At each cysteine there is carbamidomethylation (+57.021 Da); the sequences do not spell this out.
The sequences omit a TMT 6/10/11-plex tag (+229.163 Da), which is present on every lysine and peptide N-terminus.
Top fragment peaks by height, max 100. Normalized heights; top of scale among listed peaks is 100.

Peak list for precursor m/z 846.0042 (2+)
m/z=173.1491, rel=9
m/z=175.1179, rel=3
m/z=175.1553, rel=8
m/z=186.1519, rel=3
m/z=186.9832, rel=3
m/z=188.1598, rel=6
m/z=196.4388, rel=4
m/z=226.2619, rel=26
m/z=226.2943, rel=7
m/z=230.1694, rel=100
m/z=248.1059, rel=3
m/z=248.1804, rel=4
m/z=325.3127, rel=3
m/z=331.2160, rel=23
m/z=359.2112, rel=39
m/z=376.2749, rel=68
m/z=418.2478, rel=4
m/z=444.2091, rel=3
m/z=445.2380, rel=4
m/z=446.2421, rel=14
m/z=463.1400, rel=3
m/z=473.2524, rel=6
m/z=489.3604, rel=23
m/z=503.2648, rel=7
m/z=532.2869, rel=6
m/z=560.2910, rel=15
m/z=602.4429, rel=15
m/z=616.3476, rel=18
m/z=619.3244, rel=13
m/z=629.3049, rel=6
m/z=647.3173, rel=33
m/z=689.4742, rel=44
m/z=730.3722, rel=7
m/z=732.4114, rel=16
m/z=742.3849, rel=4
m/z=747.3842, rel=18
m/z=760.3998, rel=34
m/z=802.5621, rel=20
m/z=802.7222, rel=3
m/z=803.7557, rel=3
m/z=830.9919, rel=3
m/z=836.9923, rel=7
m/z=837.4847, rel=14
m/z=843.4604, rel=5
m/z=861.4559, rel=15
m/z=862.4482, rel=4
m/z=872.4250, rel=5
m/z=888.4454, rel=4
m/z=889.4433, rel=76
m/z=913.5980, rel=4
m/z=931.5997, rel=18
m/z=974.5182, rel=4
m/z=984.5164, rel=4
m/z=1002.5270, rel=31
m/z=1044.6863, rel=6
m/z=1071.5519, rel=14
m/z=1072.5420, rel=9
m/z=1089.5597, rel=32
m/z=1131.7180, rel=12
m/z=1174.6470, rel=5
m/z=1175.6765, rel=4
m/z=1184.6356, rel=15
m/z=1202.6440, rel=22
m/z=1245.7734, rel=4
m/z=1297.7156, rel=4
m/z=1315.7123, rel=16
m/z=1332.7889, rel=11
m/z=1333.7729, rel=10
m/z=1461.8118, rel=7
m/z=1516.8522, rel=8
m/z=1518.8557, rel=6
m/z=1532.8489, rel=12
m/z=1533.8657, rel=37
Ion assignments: [(376.2749, "y1"), (489.3604, "y2"), (602.4429, "y3"), (689.4742, "y4"), (802.5621, "y5"), (931.5997, "y6"), (1044.6863, "y7"), (1131.7180, "y8"), (1332.7889, "y10"), (359.2112, "b1"), (446.2421, "b2"), (560.2910, "b3"), (647.3173, "b4"), (760.3998, "b5"), (889.4433, "b6"), (1002.5270, "b7"), (1089.5597, "b8"), (1202.6440, "b9"), (913.5980, "y6-H2O"), (629.3049, "b4-H2O"), (742.3849, "b5-H2O"), (872.4250, "b6-NH3"), (984.5164, "b7-H2O"), (1071.5519, "b8-H2O"), (1072.5420, "b8-NH3"), (1184.6356, "b9-H2O"), (1297.7156, "b10-H2O"), (331.2160, "a1"), (418.2478, "a2"), (532.2869, "a3"), (619.3244, "a4"), (732.4114, "a5"), (1174.6470, "a9"), (836.9923, "parent-H2O 2+"), (837.4847, "parent-NH3 2+"), (444.2091, "int. NSLE"), (230.1694, "cleaved tag")]
Top candidate: ESNSLEISLIK [high, 99%]
Elemental formula: C69[13C]8H133N15[15N]2O24; Mass error: +1.2 ppm; From protein: NudC domain-containing protein 1 (NUDCD1, Q96RS6); Residues: 340-350; Measured neutral mass: 1689.994 Da

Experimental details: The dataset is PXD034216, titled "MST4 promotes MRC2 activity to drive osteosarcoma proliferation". Species of origin: Homo sapiens. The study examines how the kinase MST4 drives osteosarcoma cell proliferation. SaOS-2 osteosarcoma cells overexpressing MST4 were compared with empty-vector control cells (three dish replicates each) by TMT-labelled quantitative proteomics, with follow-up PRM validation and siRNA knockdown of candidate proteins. Digest: trypsin. The spectra come from Orbitrap Fusion, and fragmentation was by HCD.